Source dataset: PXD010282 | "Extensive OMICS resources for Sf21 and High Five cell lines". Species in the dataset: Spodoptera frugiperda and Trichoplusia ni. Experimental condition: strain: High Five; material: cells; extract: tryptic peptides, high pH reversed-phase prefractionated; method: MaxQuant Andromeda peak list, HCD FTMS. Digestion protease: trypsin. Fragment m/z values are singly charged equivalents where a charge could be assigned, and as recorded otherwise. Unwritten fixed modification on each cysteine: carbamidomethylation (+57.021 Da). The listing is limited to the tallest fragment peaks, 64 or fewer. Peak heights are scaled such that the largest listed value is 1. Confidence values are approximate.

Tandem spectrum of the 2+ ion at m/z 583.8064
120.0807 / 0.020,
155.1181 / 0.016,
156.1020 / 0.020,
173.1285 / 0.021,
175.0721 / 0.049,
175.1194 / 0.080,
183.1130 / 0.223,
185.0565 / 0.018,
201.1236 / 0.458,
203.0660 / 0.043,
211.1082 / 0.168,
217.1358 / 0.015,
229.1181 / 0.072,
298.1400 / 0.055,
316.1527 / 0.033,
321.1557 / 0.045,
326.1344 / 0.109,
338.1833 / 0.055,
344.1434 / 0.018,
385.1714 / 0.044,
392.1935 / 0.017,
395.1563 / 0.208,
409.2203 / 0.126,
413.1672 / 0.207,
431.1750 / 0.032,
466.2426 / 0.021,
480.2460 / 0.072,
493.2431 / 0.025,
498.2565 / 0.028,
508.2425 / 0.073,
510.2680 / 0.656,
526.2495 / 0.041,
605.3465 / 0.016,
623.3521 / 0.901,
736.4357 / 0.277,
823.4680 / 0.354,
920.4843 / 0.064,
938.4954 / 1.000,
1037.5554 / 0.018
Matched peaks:
175.1194 → y1 +R
338.1833 → y2 +Y
409.2203 → y3 +A
510.2680 → y4 +T
623.3521 → y5 +I
736.4357 → y6 +L
823.4680 → y7 +S
938.4954 → y8 +D
1037.5554 → y9 +V
229.1181 → b2 +EV
344.1434 → b3 +D
431.1750 → b4 +S
321.1557 → y2-NH3
392.1935 → y3-NH3
493.2431 → y4-NH3
605.3465 → y5-H2O
920.4843 → y8-H2O
211.1082 → b2-H2O
326.1344 → b3-H2O
413.1672 → b4-H2O
526.2495 → b5-H2O
201.1236 → a2
316.1527 → a3
175.0721 → internal DS-CO
185.0565 → internal DS-H2O
203.0660 → internal DS
Candidate: EVDSLITAYR
P(correct): 99%
Other candidates: n/a
Formula: C51H83N13O18
Error: +0.3 ppm
Share of listed intensity explained: 86%
Source protein: Pyruvate dehydrogenase E1 component subunit alpha (LOC113499844, A0A7E5W6S4)
Residues: 114-123
Precursor neutral mass: 1165.598 Da
Stretches of unproven order: none